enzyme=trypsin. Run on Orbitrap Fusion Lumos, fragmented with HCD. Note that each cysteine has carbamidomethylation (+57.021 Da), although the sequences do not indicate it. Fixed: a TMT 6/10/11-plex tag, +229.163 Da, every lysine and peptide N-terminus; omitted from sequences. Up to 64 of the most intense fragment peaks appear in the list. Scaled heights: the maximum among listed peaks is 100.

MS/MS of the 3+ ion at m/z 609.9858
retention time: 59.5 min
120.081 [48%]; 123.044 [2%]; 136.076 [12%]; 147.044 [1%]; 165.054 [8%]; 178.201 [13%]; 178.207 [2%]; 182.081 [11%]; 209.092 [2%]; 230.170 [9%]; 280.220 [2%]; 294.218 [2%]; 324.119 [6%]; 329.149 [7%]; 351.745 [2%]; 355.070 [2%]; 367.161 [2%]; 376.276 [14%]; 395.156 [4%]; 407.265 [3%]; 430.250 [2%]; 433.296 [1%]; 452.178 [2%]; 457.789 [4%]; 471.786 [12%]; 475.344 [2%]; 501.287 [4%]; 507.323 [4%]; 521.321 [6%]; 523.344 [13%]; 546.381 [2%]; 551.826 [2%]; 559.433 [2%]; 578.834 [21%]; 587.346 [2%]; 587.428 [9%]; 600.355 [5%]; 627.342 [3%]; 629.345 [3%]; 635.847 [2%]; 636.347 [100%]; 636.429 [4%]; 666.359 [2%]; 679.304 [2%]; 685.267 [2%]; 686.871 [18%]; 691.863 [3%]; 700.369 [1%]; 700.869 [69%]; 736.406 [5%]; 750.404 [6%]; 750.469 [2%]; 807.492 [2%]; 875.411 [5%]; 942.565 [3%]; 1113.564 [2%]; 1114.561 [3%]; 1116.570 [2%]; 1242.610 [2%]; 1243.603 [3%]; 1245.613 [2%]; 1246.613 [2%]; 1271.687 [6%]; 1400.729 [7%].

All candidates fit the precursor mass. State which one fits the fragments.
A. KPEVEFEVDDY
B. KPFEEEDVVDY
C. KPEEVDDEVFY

Option C.

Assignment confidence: 0.99
Fragment ions: {"120.081": "immonium F", "136.076": "immonium Y", "182.081": "y1", "230.170": "cleaved tag", "294.218": "b1²⁺", "329.149": "y2", "407.265": "b3²⁺", "471.786": "b4²⁺", "521.321": "b5²⁺", "559.433": "a1", "578.834": "b6²⁺", "587.428": "b1", "627.342": "b7-H2O²⁺", "636.347": "b7²⁺", "685.267": "internal-PEEVDD", "691.863": "b8-H2O²⁺", "700.869": "b8²⁺", "750.404": "b9²⁺", "942.565": "b4", "1271.687": "b7", "1400.729": "b8"}